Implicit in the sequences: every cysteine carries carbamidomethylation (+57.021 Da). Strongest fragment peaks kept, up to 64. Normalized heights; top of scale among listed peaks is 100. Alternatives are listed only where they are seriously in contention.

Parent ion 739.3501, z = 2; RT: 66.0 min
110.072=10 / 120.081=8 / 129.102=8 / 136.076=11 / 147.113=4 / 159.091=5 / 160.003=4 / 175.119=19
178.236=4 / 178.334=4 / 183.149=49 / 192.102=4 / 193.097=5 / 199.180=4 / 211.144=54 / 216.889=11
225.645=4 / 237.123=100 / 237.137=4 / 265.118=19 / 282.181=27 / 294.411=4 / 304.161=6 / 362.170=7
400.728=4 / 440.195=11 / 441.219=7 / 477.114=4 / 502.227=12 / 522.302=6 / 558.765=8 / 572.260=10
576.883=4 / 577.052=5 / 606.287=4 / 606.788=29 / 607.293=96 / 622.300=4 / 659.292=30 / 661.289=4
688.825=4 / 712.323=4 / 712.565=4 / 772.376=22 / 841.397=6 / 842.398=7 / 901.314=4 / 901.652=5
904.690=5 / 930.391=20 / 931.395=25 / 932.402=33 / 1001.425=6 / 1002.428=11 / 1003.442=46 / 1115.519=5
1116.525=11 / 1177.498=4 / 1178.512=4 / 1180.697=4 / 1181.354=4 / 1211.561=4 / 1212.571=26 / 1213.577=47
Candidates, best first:
  TYPLACLSMHER: secure
Mods: only the fixed ones
Elemental formula: C63H100N18O19S2
Calculated mass: 1476.6854 Da
Precursor error: +0.2 ppm
Matched intensity: 68%
Protein match: Manganese superoxide dismutase (A0A0F7SM69)
Position in protein: 262-273
Peak assignments: 110.072 is immonium H; 136.076 is immonium Y; 175.119 is y1; 183.149 is int PL-28; 211.144 is int PL; 237.123 is a2; 265.118 is b2; 282.181 is int PLA; 304.161 is y2; 362.170 is b3; 441.219 is y3; 502.227 is y8^2; 558.765 is y9^2; 572.260 is y4; 607.293 is y10^2; 659.292 is y5; 688.825 is y11^2; 772.376 is y6; 932.402 is y7; 1003.442 is y8; 1116.525 is y9; 1213.577 is y10

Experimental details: Origin (species): Phaffia rhodozyma. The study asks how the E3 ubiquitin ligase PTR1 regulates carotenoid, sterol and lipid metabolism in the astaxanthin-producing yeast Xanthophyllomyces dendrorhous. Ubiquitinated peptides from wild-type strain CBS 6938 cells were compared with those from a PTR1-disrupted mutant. Cleaved with trypsin. MS2 spectra: HCD, acquired on Q Exactive HF-X.